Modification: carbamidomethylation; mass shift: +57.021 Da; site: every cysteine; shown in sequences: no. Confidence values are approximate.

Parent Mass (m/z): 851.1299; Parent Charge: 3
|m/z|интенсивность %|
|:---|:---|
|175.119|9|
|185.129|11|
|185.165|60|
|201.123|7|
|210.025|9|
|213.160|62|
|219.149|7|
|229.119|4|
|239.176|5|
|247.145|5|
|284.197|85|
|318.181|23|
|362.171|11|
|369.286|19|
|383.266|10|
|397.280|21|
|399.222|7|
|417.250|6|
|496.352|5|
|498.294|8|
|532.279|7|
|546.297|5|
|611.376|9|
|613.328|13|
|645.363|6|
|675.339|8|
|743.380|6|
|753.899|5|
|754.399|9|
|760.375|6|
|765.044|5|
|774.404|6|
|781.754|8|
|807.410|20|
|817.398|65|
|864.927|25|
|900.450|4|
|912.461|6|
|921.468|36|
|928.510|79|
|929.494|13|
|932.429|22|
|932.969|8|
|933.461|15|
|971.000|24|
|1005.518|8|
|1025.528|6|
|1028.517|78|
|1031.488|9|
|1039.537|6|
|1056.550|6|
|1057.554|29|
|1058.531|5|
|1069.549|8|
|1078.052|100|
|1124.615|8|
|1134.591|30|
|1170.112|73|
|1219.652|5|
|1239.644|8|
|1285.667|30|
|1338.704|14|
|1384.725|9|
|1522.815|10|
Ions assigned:
- y1, 175.12
- y6, 760.38
- y7, 817.40
- y8, 932.43
- y9, 1031.49
- y13²⁺, 743.38
- y14²⁺, 807.41
- y15²⁺, 864.93
- y16²⁺, 921.47
- y17²⁺, 971.00
- y18²⁺, 1028.52
- y19²⁺, 1078.05
- y20²⁺, 1134.59
- y21²⁺, 1170.11
- y22²⁺, 1219.65
- b2, 213.16
- b3, 284.20
- b4, 397.28
- b5, 496.35
- b6, 611.38
- y16-H2O²⁺, 912.46
- y19-NH3²⁺, 1069.55
- a2, 185.17
- a4, 369.29
- AI internal, 185.13
- ID-CO internal, 201.12
- ID internal, 229.12
- VAIV internal, 383.27
- AIVD internal, 399.22
Potential peptides:
1. LVAIVDVIDQNRALVDGPCTQVR 99%
PTMs: only the fixed ones
Elemental formula: C109H187N33O35S
Calculated monoisotopic mass: 2550.3588 Da
Mass error: +3.5 ppm
Explained intensity: 67%
Cleavages seen: 15 of 22
Source protein: Large ribosomal subunit protein eL14 (RPL14, P50914)
Location: 24-46
Neutral mass: 2550.368 Da
Probable second peptide in the scan: AVFVDLEPTVIDEVR (2+, m/z 851.46): b3 318.18, b4 417.25, b5 532.28, b6 645.36, b7 774.40, y8 928.51, y9 1057.55, y11 1285.67, y12 1384.73

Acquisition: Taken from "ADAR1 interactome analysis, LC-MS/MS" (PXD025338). Material from Homo sapiens was analysed. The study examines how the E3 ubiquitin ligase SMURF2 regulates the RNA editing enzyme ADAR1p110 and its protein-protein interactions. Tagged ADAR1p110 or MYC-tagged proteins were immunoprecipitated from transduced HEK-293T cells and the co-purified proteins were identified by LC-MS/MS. Conditions of this sample: strain: HEK-293T; material: cells. Enzyme used for proteolysis: trypsin. Instrument: Q Exactive (fragmentation by HCD).